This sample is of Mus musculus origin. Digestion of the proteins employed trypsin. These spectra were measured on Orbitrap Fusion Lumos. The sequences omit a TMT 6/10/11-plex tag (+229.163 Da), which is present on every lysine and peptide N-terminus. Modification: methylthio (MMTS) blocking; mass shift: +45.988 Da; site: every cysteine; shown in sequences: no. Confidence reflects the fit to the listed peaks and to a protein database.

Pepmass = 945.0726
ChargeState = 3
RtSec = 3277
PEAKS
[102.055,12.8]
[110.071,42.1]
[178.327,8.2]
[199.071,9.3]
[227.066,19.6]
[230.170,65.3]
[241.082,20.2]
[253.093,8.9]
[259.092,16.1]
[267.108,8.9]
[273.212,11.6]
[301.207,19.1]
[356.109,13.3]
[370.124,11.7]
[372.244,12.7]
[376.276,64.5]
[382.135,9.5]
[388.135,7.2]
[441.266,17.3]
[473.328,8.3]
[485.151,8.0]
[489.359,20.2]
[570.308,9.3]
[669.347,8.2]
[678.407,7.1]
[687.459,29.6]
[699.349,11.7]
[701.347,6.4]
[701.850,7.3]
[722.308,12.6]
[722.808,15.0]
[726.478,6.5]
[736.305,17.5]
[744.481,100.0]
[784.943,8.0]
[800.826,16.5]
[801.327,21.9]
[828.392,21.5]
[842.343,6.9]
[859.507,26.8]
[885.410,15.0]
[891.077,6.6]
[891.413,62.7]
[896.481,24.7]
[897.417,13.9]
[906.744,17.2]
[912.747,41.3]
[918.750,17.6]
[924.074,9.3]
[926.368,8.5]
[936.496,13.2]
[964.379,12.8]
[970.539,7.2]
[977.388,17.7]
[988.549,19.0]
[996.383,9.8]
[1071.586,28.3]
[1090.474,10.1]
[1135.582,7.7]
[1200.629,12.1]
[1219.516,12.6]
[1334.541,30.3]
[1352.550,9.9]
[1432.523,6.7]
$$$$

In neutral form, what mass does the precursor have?
Multiplying (m/z − 1.00728) by 3 gives a neutral mass of 2832.196 Da.

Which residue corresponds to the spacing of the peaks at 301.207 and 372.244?
Observed difference: 71.037. Matching residue: alanine (A). Residue mass: 71.037.

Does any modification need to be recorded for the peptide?
Yes, modified as follows: phosphorylation on S3 and oxidation on M13.

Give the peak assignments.
376.276,y1
489.359,y2
687.459,y4
744.481,y5
859.507,y6
988.549,y7
1135.582,y8
701.347,y10 2+
301.207,b1
372.244,b2
926.368,b6
1432.523,b10
970.539,y7-H2O
1071.586,y8-CH4SO
1200.629,y9-CH4SO
669.347,y10-CH4SO 2+
441.266,b3-H3PO4
570.308,b4-H3PO4
699.349,b5-H3PO4
828.392,b6-H3PO4
977.388,b7-H3PO4
1090.474,b8-H3PO4
1219.516,b9-H3PO4
1334.541,b10-H3PO4
736.305,b11-H3PO4 2+
800.826,b12-H3PO4 2+
996.383,b15-H3PO4 2+
273.212,a1
241.082,internal EE-H2O
253.093,internal DH
259.092,internal EE
267.108,internal HE
370.124,internal EEE-H2O
382.135,internal EDH
388.135,internal EEE
102.055,imm E
110.071,imm H
230.170,whole tag
701.850,y10 2+ 13C
801.327,b12-H3PO4 2+ 13C

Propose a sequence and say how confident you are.
AAS[+79.9663]EEECLEDHEM[+15.9949]EDGPTLK
Confidence: 99%

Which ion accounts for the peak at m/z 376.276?
Ion: y1. m/z: 376.276. Corresponds to the last residue (K), charge 1+.

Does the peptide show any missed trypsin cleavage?
None.

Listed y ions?
y1, y2, y4, y5, y6, y7, y8 and y10.